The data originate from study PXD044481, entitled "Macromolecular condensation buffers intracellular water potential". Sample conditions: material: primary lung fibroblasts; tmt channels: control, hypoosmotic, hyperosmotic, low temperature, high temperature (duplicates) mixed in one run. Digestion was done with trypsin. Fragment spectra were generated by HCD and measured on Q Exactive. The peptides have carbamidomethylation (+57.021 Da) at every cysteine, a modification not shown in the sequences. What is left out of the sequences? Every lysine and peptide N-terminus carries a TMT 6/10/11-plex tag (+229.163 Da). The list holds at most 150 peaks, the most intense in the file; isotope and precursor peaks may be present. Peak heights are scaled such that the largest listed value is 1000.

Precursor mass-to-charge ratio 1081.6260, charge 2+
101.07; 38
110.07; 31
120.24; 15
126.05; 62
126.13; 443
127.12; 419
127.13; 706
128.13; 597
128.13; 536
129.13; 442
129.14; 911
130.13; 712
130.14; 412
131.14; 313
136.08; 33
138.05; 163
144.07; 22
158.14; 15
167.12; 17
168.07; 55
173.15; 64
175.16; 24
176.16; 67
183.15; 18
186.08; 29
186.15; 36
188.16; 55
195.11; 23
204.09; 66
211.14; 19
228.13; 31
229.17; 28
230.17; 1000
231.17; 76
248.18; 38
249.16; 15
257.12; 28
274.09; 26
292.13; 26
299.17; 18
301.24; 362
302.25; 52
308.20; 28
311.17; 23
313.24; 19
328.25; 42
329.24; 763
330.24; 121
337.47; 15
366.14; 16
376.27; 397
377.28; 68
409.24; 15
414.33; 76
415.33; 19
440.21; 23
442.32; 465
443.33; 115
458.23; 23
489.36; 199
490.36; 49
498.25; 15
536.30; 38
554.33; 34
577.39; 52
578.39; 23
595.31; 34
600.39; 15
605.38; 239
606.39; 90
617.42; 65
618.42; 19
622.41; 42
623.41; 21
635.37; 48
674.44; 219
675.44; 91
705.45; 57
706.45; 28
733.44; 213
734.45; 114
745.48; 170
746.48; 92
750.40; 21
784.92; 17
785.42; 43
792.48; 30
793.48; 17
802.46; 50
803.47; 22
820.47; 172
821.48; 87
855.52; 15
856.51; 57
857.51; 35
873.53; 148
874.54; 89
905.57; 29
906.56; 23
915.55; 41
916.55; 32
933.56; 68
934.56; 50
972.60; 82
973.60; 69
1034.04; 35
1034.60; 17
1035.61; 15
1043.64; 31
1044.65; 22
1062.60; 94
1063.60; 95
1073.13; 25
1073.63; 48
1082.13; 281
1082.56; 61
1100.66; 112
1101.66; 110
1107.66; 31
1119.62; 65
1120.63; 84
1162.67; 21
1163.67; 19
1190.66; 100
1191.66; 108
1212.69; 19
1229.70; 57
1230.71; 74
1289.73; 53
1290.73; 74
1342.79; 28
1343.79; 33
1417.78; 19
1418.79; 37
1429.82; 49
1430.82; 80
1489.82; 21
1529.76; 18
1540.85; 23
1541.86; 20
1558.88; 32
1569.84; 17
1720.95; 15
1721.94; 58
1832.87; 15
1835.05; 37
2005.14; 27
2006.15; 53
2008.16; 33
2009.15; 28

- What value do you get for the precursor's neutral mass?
  From (m/z − 1.00728) × 2 we get 2161.237 Da.

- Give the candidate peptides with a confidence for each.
  VIYQSLEGAVQAGQLK
Confidence in the match: 90%

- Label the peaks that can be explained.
  whole tag	230.17
tag reporter	129.14
b1+	329.24
tag reporter	130.13
tag reporter	127.13
tag reporter	128.13
tag reporter	128.13
b2+	442.32
tag reporter	126.13
tag reporter	129.13
tag reporter	127.12
tag reporter	130.14
y1+	376.27
a1+	301.24
tag reporter	131.14
b3+	605.38
y4+	674.44
b4+	733.44
y2+	489.36
b5+	820.47
y5+	745.48
y6+	873.53
b1+ isotope	330.24
b2+ isotope	443.33
b4+ isotope	734.45
y9+	1100.66
y9+ isotope	1101.66
b9+ isotope	1191.66
b9+	1190.66
b7+ isotope	1063.60
b7+	1062.60
y5+ isotope	746.48
y4+ isotope	675.44
b3+ isotope	606.39
y6+ isotope	874.54
b5+ isotope	821.48
b8+ isotope	1120.63
y7+	972.60
y12+ isotope	1430.82
a2+	414.33
whole tag isotope	231.17
y10+ isotope	1230.71
b10+ isotope	1290.73
y7+ isotope	973.60
b6+	933.56
y1+ isotope	377.28
y3+	617.42
b8+	1119.62
y6-NH3+	856.51
y10+	1229.70
a4+	705.45
b10+	1289.73
a1+ isotope	302.25
a3+	577.39
b5-H2O+	802.46
b6+ isotope	934.56
y2+ isotope	490.36
y12+	1429.82
precursor-NH3++ isotope	1073.63
b6-H2O+	915.55
imm Q	101.07
y6-NH3+ isotope	857.51
y11+ isotope	1343.79
imm Y	136.08
b6-H2O+ isotope	916.55
VQ internal	228.13
y8+	1043.64
a5+	792.48
a6+	905.57
a4+ isotope	706.45
y11+	1342.79
QAG internal	257.12
YQ internal	292.13
precursor-NH3++	1073.13
a3+ isotope	578.39
QSLE internal	458.23
y13-NH3+	1540.85
a6+ isotope	906.56
y8+ isotope	1044.65
b5-H2O+ isotope	803.47
a9+	1162.67
y13-NH3+ isotope	1541.86
a9+ isotope	1163.67
a2+ isotope	415.33
y3+ isotope	618.42
b11+	1417.78
AVQ internal	299.17
a7+	1034.60
a5+ isotope	793.48
y3-NH3+	600.39
a7+ isotope	1035.61
y14+	1720.95